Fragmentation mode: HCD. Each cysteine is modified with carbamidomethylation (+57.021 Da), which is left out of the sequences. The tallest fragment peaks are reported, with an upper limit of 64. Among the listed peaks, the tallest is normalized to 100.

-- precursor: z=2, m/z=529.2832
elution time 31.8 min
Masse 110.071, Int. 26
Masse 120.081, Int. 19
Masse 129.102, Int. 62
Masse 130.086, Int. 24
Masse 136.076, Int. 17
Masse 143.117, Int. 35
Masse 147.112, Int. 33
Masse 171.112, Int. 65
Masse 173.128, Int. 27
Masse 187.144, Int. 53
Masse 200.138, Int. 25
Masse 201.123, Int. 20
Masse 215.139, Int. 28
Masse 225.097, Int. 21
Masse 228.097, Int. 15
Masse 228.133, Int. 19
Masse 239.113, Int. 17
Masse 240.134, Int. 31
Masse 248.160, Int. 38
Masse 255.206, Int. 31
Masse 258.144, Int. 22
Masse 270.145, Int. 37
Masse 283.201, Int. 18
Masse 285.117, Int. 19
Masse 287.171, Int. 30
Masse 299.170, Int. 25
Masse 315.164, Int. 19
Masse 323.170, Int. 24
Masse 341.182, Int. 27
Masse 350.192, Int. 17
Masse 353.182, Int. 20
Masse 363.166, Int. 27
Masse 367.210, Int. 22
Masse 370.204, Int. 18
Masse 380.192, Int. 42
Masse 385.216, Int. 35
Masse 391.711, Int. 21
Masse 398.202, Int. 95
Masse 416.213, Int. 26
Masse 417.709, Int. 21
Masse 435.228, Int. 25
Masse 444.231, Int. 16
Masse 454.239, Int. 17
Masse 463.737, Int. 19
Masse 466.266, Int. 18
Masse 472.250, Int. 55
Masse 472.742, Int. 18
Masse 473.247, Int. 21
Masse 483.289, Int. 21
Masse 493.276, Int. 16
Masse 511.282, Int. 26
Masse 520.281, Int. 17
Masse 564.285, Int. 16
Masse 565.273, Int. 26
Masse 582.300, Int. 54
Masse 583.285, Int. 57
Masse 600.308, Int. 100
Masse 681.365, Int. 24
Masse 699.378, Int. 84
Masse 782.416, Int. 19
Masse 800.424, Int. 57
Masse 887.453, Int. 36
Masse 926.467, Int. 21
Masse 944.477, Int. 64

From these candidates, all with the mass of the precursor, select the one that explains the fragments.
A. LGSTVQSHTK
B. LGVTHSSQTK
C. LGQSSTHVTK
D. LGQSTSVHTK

(A)

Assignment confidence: 99%
Assigned peaks: immonium H 110.071, y1-H2O+ 129.102, y1-NH3+ 130.086, a2+ 143.117, y1+ 147.112, b2+ 171.112, internal-TV-CO 173.128, internal-VQ-CO 200.138, internal-TV 201.123, internal-SH 225.097, internal-VQ 228.133, internal-HT 239.113, b3-H2O+ 240.134, y2+ 248.160, b3+ 258.144, internal-VQS 315.164, b4-H2O+ 341.182, y6++ 350.192, y3-H2O+ 367.210, y3+ 385.216, y7-H2O++ 391.711, internal-STVQ 416.213, y8-H2O++ 435.228, y8++ 444.231, y4-H2O+ 454.239, y9-H2O++ 463.737, y4+ 472.250, y9++ 472.742, y9++ isotope 473.247, parent-H2O++ 520.281, y5-H2O+ 582.300, y5-NH3+ 583.285, y5+ 600.308, y6-H2O+ 681.365, y6+ 699.378, y7-H2O+ 782.416, y7+ 800.424, y8+ 887.453, y9-H2O+ 926.467, y9+ 944.477